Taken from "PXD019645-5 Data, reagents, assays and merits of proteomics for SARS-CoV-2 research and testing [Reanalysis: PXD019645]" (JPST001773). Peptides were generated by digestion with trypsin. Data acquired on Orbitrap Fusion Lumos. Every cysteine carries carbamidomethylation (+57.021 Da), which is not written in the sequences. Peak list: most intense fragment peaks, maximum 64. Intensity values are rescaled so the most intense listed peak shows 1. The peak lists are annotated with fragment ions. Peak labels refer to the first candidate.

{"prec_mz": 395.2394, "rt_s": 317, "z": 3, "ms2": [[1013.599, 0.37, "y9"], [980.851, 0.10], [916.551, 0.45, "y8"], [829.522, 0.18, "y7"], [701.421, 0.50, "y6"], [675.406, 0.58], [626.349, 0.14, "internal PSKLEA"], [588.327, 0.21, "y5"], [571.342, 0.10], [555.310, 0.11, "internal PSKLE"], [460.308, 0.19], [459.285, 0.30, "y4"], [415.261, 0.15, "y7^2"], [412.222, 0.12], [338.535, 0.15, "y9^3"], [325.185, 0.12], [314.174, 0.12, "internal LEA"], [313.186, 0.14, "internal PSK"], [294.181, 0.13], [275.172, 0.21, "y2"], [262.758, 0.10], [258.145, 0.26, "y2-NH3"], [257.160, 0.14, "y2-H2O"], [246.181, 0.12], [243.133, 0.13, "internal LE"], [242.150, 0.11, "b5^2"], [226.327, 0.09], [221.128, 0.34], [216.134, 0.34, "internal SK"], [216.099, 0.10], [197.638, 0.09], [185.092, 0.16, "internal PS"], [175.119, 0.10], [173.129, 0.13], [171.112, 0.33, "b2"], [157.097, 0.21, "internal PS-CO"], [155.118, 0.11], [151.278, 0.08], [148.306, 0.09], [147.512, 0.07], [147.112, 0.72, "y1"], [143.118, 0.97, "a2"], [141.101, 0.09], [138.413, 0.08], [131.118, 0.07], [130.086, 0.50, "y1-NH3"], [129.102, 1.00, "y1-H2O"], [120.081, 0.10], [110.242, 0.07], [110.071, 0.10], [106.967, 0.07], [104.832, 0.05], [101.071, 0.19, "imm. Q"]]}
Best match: VAPSKLEALQK
Est. probability: 0.99
Elemental formula: C53H94N14O16; Precursor mass error: -0.7 ppm; Cleavages seen: 8 of 10; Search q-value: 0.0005; Precursor neutral mass: 1182.696 Da; Residues whose order the peaks leave open: V1-A2, A8-L9